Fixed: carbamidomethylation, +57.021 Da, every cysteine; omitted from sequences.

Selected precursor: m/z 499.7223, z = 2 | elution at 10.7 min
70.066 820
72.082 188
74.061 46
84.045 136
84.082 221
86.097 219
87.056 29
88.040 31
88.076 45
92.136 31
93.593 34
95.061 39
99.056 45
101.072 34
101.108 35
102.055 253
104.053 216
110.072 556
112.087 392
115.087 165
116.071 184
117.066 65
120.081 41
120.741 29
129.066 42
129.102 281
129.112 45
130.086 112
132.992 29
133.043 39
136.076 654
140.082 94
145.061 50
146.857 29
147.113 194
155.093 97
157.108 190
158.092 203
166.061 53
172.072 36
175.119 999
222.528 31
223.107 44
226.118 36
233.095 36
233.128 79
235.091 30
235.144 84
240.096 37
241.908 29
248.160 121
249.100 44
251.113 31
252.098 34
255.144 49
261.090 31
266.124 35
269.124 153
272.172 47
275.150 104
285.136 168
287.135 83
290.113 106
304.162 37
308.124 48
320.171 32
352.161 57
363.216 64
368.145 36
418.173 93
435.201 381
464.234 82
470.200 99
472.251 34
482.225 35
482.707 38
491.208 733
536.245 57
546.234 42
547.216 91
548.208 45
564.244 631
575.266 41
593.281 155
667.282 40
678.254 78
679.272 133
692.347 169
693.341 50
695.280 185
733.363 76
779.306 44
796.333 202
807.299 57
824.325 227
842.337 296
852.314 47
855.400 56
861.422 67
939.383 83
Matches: {"RYDEMER": "confident, 99%"}
Modifications: none
Elemental formula: C40H63N13O15S
Calculated mass: 997.4287 Da
Intensity explained: 50%
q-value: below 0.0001
Observed mass: 997.430 Da
Fragment ions:
immonium E-H2O 84.045
immonium D 88.040
immonium E 102.055
immonium M 104.053
immonium R-NH3 112.087
a1 129.112
immonium Y 136.076
y1-H2O 157.108
y1-NH3 158.092
y1 175.119
y2-NH3 287.135
y2 304.162
b2 320.171
b3-NH3 418.173
b3 435.201
prec-NH3++ 491.208
a4 536.245
b4-H2O 546.234
b4-NH3 547.216
b4 564.244
b5-NH3 678.254
y5 679.272
b5 695.280
a6 796.333
b6-NH3 807.299
b6 824.325
y6 842.337

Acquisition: Enzyme used for proteolysis: trypsin. Ion dissociation was performed by HCD.